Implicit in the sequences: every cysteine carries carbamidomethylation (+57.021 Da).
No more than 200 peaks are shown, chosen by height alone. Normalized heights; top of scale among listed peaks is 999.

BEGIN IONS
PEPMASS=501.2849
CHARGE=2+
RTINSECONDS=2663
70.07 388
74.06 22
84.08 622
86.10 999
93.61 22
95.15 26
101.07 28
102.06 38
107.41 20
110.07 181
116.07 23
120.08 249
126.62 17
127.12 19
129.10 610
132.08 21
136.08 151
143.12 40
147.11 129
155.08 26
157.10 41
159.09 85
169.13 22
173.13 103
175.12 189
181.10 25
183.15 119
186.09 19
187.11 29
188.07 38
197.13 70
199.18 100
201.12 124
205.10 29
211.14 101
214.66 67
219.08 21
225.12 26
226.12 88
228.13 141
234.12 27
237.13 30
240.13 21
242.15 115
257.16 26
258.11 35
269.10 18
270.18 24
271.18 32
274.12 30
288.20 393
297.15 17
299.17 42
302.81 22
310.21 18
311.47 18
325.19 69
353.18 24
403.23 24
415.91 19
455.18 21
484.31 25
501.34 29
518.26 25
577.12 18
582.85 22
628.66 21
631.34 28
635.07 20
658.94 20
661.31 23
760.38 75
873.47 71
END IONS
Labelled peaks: K-17 immonium at 84.08 | L/I immonium at 86.10 | E immonium at 102.06 | y1 at 175.12 | y2-17 at 271.18 | y2 at 288.20 | y3 at 403.23 | b4 at 484.31 | y4 at 518.26 | y5 at 631.34 | y6 at 760.38 | y7 at 873.47
Candidate: KLELDDLR
Reliability: high
Alternative assignments: n/a
Monoisotopic mass: 1000.5553 Da; Mass error: -0.1 ppm; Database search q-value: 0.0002; Protein: Golgin IMH1 (IMH1, Q06704); Location: 428-435; Protein's organism: Saccharomyces cerevisiae

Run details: The sample originates from Saccharomyces cerevisiae. Recorded for this sample: medium: YPD. The protein sample was treated with trypsin for digestion. The mass spectrometer was Q Exactive HF.